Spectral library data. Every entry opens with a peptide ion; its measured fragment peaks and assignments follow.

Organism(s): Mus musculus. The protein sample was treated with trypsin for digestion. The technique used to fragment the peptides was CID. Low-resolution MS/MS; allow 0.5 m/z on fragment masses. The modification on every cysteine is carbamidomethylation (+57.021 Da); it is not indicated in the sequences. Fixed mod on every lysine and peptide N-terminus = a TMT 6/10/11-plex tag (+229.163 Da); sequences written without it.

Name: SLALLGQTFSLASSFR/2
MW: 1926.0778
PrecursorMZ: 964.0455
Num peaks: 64
430.24 17 b2
496.30 8 y4
501.27 55 b3
502.31 16 b3 13C
567.10 14 y5
607.22 8
614.29 61 b4
615.23 25 b4 13C
727.32 52 b5
728.37 39
768.27 13
784.34 14 b6
785.22 13
813.27 8
886.71 8
894.84 8
903.58 14
904.76 11
907.10 10
912.56 37 b7
914.19 13 y8
915.24 20
924.29 8
929.04 23
929.88 9
938.07 12
942.71 22
943.81 8
948.00 8
949.45 19
954.66 8
955.54 82
977.53 12
992.73 8
1015.31 14 y9
1016.36 21
1019.25 12
1023.67 9
1074.64 11
1079.30 13
1133.71 8
1143.36 8 y10
1144.49 13
1159.10 14
1200.45 48 y11
1201.48 100
1202.55 15
1313.37 19 y12
1314.45 46
1315.53 9
1426.56 10 y13
1427.75 35
1432.75 9
1498.61 34
1519.75 8
1565.88 15
1566.71 8
1567.70 11
1611.78 16
1769.70 10
1770.75 9
1771.65 13
1772.67 13
1773.72 9
Match confidence: 0.99

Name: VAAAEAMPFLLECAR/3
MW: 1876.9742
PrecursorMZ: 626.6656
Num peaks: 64
336.28 4
350.42 40
371.74 29 b6(2+)
376.27 6
381.28 5 y6(2+)
406.77 54
437.29 20 b7(2+)
456.55 39
475.54 6
485.75 6 b8(2+)
494.36 4
503.27 100 y8(2+)
503.95 18
505.81 21
531.93 13
535.26 32 y4
559.27 15 b9(2+)
563.24 12
564.39 39
567.65 22
568.92 8 y9(2+)
585.17 7
588.64 5
593.03 6
596.16 5
600.47 6
601.48 6
602.34 41
603.33 11
605.40 6
607.06 9
615.94 58 b10(2+)
618.05 6
620.75 5
648.32 21 y5
671.28 12 b5
672.40 53 b11(2+)
685.68 17
689.33 8
699.36 18
700.43 5
720.90 8
721.93 7
736.96 23 b12(2+)
742.38 52 b6
743.51 8 b6 13C
746.82 18
747.48 18
761.27 7 y6
777.60 6
796.61 32
797.51 7
807.02 22
816.96 5 b13(2+)
846.42 45
852.54 11 b14(2+)
871.40 5
873.37 57 b7
874.43 9 b7 13C
902.95 95
908.36 6 y7
910.12 5
1005.49 69 y8
1006.56 9 y8 13C
Match confidence: 0.99

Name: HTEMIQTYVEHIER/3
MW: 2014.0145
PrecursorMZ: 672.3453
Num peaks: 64
299.23 2
364.72 6
376.23 8
407.19 4
417.08 2 y3
421.17 4
460.06 3
473.11 2 y7(2+)
477.22 4
485.17 9 b6(2+)
517.96 2
523.74 3 y8(2+)
526.77 21 b7-18(2+)
535.67 7 b7(2+)
554.11 7 y4
578.35 4
579.20 4
587.79 4 y9(2+)
592.75 4
594.24 4
597.14 3 b3
603.48 2
608.23 11
617.27 2 b8(2+)
625.75 19
630.40 2
635.27 8 y10-18(2+)
637.01 22
640.83 6
641.44 100
642.75 2
644.26 3 y10(2+)
645.93 46
647.16 3
649.49 25
651.09 2
654.43 3
657.74 4
660.45 9
662.53 2
663.37 6
666.31 22 parent-18(3+)
683.11 10 y5
684.03 2 y5 13C
702.09 12
706.19 3
709.71 2 y11(2+)
723.70 3
728.13 8 b4
729.83 16
731.13 3 b10(2+)
735.85 9
770.66 2
777.93 8
782.17 11 y6
799.81 5 b11(2+)
841.20 9 b5
842.18 2 b5 13C
856.39 4 b12(2+)
920.77 8 b13(2+)
945.23 7 y7
969.37 3 b6
1046.36 8 y8
1174.39 4 y9
Match confidence: 0.99

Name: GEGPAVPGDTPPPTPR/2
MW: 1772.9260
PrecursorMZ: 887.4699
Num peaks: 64
287.33 2
388.28 5 a2
416.22 10 b2
473.21 8 b3
567.21 2 y5
613.21 4 a5
641.17 21 b5
642.16 2 b5 13C
647.32 3 y6-17
664.27 18 y6
677.24 1
712.37 17 a6
713.51 1
721.19 12
722.28 4
738.30 2
739.26 2
740.30 73 b6
741.38 6 b6 13C
747.15 2
748.07 2
763.03 1
765.27 100 y7
766.36 8 y7 13C
767.70 2
818.21 2
819.56 1
834.72 7
837.53 2 b7
844.12 4
852.84 6
855.28 2
864.78 2
865.51 36
866.36 5
869.27 1
870.30 4
875.49 2
878.45 22 parent-18(2+)
933.69 2
937.17 1
990.36 3
991.42 2
1008.20 1
1009.41 91 b9
1010.62 8
1016.52 3 y10-18
1034.46 70 y10
1035.66 8
1066.32 3
1092.35 2 b10-18
1110.44 13 b10
1111.57 2 b10 13C
1133.38 5 y11
1301.70 9 y13
1358.62 13 y14
1359.62 3 y14 13C
1488.03 2
1544.79 2
1615.61 1
1616.61 3
1617.58 2
1618.66 3
1619.55 5
Match confidence: 0.99